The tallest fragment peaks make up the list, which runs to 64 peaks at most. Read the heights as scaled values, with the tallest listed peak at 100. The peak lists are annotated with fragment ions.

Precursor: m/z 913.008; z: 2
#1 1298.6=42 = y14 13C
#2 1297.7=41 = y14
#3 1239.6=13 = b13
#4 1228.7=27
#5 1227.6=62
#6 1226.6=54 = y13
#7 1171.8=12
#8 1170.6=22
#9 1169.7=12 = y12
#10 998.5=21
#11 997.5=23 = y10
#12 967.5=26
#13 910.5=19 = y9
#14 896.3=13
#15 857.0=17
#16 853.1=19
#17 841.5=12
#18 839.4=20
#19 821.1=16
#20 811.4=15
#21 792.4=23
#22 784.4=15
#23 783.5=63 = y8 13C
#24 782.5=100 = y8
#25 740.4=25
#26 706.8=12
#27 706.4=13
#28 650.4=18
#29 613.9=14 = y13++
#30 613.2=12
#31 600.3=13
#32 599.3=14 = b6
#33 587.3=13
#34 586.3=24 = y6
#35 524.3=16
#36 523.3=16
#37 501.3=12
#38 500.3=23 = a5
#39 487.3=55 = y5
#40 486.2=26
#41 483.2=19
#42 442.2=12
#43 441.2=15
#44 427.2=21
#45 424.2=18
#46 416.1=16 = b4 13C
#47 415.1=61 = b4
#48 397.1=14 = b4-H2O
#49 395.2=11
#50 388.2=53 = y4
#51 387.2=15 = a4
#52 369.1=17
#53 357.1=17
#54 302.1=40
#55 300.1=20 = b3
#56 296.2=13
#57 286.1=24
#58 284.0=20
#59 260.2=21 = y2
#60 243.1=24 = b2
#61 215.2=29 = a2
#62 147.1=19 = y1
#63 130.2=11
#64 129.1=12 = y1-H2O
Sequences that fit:
1) LEGDLAGGDSKPVVVGALK (prob. 0.99)
Elemental formula: C80H137N21O27
Monoisotopic mass: 1823.9993 Da
Explained intensity: 52%
Cleavages seen: 14 of 18
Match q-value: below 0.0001
Taxon: Trichodesmium erythraeum
Residues the ladder does not order: L1-E2, G8-D9, P12-V13, G16-A17

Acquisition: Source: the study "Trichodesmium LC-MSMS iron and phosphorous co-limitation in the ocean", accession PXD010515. The origin of the sample is Trichodesmium erythraeum IMS101. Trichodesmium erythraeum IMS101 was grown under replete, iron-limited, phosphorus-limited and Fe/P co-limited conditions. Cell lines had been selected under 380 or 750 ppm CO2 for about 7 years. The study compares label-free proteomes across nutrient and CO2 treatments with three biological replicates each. Recorded for this sample: strain: IMS101. Protein cleavage by trypsin. What were the spectra measured on? Orbitrap Fusion. Expect fragment mass errors of up to 0.5 m/z.